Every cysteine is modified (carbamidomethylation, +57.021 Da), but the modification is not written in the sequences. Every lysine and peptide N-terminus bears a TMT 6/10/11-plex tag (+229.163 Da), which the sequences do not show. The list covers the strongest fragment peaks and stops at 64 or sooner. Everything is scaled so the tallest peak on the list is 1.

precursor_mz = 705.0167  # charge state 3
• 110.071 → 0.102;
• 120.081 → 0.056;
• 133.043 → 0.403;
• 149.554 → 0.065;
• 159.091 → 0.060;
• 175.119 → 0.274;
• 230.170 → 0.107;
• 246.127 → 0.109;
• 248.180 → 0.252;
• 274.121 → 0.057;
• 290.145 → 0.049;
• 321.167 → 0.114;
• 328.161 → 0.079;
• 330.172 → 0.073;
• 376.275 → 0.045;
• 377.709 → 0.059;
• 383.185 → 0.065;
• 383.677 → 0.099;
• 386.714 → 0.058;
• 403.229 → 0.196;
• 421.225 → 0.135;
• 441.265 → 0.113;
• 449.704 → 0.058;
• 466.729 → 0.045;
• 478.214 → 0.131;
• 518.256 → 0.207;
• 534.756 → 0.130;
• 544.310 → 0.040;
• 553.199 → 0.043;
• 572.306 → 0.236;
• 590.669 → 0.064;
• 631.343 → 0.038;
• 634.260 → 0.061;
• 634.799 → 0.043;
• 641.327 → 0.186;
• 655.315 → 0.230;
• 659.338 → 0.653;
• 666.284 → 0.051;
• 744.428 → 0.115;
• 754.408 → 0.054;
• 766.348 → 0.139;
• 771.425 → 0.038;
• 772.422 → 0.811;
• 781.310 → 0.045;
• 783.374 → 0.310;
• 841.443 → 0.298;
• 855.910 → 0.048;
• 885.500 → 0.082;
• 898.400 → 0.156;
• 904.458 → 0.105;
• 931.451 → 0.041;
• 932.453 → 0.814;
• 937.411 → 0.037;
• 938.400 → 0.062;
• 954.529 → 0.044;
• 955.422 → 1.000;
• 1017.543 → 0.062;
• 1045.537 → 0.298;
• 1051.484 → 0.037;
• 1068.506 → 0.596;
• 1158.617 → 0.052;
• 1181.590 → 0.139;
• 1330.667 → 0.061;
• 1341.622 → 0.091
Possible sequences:
* PNMSICILGDQHDIDR - 99%
Modifications: only the fixed ones
Monoisotopic mass: 2112.0295 Da
Bond coverage: 14 of 15
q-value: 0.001
Protein's organism: Chaetomium thermophilum
Matched peaks: imm. H 110.07; imm. C(cam) 133.04; y1 175.12; cleaved tag 230.17; internal IC-CO 246.13; internal IC 274.12; y2 290.15; y5²⁺ 328.16; y6-H2O²⁺ 383.19; y6-NH3²⁺ 383.68; y3 403.23; b2 441.27; y7²⁺ 449.70; y8²⁺ 478.21; y4 518.26; y9²⁺ 534.76; a3 544.31; b3 572.31; a4 631.34; b4-H2O 641.33; y5 655.32; b4 659.34; a5 744.43; b5-H2O 754.41; y6-NH3 766.35; b5 772.42; y6 783.37; b13²⁺ 855.91; y7 898.40; a6 904.46; b6 932.45; y8-H2O 937.41; y8-NH3 938.40; y8 955.42; a7 1017.54; b7 1045.54; y9-NH3 1051.48; y9 1068.51; b8 1158.62; y10 1181.59; b10 1330.67; y11 1341.62

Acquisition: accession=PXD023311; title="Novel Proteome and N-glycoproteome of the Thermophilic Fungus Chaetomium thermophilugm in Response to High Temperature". Taxonomy: Thermochaetoides thermophila. The proteins were cleaved with trypsin. Instrument = Q Exactive Plus; fragmentation = HCD.